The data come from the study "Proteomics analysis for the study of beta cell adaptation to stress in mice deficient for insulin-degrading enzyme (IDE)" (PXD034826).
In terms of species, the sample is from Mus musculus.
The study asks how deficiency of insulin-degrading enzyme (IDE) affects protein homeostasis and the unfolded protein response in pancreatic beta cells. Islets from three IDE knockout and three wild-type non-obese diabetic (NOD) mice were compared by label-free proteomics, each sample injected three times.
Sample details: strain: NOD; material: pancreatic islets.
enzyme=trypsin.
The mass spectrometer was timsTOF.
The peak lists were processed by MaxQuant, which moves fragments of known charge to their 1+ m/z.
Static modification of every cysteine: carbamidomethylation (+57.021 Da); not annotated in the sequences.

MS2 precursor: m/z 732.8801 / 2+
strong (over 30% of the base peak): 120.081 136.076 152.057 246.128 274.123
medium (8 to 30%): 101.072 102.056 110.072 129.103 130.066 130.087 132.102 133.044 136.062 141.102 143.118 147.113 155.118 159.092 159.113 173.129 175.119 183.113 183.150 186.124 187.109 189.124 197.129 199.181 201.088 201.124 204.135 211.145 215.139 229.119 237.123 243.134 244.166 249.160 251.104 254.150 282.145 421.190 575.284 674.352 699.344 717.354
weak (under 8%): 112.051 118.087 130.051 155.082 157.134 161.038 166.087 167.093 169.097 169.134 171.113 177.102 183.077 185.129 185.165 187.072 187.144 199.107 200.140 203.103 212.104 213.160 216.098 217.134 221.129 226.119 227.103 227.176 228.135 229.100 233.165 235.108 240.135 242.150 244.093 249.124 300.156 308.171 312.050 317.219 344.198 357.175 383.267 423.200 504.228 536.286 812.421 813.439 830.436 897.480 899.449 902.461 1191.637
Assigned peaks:
y(1) +I 132.102
y(6) 717.354
y(7) +L 830.436
y(10) +FTL 1191.637
b(2) +CL 274.123
b(3) +F 421.190
y(6)-H2O 699.344
y(7)-H2O 812.421
b(4)-H2O 504.228
a(1) 133.044
a(2) 246.128
int. LGH 308.171
int. GHLD 423.200
H immonium 110.072
F immonium 120.081
Y immonium 136.076
Best match: CLFTLLGHLDYI, toss-up
Precursor neutral mass: 1463.746 Da